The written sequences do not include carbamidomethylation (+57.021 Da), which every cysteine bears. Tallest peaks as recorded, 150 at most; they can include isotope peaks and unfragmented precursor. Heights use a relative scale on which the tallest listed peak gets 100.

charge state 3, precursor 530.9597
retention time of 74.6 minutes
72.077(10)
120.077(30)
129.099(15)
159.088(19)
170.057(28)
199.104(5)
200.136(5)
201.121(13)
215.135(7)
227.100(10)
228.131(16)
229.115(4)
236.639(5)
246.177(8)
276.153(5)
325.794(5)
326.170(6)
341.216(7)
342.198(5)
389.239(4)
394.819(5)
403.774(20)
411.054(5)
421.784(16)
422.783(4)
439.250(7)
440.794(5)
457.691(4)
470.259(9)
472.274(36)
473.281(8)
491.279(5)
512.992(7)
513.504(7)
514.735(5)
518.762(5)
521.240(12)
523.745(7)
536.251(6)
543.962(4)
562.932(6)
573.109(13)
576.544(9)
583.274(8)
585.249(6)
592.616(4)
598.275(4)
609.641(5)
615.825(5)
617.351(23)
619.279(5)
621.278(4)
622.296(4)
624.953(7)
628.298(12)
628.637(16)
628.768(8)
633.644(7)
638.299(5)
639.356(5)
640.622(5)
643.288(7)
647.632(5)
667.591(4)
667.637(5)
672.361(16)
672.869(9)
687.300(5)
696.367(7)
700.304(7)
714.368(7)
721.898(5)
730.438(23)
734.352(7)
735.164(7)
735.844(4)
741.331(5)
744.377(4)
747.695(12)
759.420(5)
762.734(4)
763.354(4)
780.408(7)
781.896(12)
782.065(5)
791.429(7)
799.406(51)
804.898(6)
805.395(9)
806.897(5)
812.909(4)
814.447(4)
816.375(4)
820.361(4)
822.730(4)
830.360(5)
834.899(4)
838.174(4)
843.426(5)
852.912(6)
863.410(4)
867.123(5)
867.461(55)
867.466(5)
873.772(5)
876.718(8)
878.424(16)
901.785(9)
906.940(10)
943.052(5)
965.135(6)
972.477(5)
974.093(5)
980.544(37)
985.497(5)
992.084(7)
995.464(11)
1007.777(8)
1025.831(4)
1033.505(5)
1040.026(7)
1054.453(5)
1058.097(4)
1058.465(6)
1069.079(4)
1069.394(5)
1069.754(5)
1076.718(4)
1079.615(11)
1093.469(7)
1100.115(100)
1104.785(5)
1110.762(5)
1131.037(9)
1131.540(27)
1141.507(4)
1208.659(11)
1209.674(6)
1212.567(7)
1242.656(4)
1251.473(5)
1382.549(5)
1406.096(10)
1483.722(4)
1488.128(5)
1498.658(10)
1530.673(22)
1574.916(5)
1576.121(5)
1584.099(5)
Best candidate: EIKDDLFLDLLEK (strong, 90%)
PTMs: none; Elemental formula: C73H119N15O24; Error: +1.3 ppm; Explained intensity: 7%; Bonds covered: 5 of 12; Precursor neutral mass: 1589.857 Da; Order not shown by the fragments: E1-L6, D9-L10, E12-K13
Annotated peaks: 215.135 a2, 276.153 y2, 389.239 y3, 439.250 y7++, 583.274 b5-H2O, 617.351 y5, 696.367 b6-H2O, 714.368 b6, 730.438 y6, 843.426 b7-H2O

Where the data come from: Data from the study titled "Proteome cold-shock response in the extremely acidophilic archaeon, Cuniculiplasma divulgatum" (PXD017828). Species: Cuniculiplasma divulgatum. Sample conditions: strain: S5 (JCM 30642T); material: cells; medium: modified DSMZ medium 88. The enzyme used for digestion was trypsin.